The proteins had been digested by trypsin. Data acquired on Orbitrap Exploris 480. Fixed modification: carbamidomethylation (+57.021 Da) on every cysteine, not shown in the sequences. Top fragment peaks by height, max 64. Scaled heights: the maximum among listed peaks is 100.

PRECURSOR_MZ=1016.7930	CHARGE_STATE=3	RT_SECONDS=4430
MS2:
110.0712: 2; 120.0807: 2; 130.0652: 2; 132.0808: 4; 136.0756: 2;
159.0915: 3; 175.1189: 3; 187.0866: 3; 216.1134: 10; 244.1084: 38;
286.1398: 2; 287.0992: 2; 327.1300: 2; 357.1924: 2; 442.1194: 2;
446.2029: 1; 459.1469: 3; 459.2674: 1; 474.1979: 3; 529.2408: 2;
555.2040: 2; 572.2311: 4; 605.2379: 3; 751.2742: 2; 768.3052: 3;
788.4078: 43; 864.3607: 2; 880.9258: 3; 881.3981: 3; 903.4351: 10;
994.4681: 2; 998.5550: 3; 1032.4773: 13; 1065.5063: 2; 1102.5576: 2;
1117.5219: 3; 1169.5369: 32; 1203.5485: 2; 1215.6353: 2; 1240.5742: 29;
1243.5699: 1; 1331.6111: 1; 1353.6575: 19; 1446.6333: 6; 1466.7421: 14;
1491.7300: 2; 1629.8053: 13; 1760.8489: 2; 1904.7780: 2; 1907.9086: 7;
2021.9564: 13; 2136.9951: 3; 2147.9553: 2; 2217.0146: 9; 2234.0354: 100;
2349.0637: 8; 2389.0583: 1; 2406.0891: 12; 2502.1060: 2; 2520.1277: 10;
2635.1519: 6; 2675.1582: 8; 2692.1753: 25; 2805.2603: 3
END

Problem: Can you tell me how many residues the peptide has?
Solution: Length: 27 residues.

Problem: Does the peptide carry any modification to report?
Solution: No, nothing to report.

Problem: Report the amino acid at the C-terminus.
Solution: Arginine, written R.

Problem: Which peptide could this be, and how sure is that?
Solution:
1. GWIGDNGDPDNFMYLLAHEDPTMNVAR, 99%

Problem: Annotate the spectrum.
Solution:
ion	m/z
immonium H	110.0712
immonium F	120.0807
immonium Y	136.0756
immonium W	159.0915
y1	175.1189
a2	216.1134
b2	244.1084
internal IGD	286.1398
internal GDN	287.0992
internal PDN	327.1300
b3	357.1924
y4	459.2674
internal PDNF	474.1979
b5	529.2408
internal PDNFM	605.2379
internal PDNFMY	768.3052
y7	788.4078
y15²⁺	880.9258
y8	903.4351
y9	1032.4773
y19²⁺	1117.5219
y10	1169.5369
y21²⁺	1203.5485
y11	1240.5742
y12	1353.6575
y13	1466.7421
y14	1629.8053
y15	1760.8489
y16	1907.9086
y17	2021.9564
y18	2136.9951
y19-NH3	2217.0146
y19	2234.0354
y20	2349.0637
y21-NH3	2389.0583
y21	2406.0891
y22-H2O	2502.1060
y22	2520.1277
y23	2635.1519
y24-NH3	2675.1582
y24	2692.1753
y25	2805.2603

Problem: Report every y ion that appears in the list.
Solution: y1, y4, y7, y8, y9, y10, y11, y12, y13, y14, y15, y16, y17, y18, y19, y20, y21, y22, y23, y24 and y25.

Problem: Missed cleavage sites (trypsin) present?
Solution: The peptide contains none.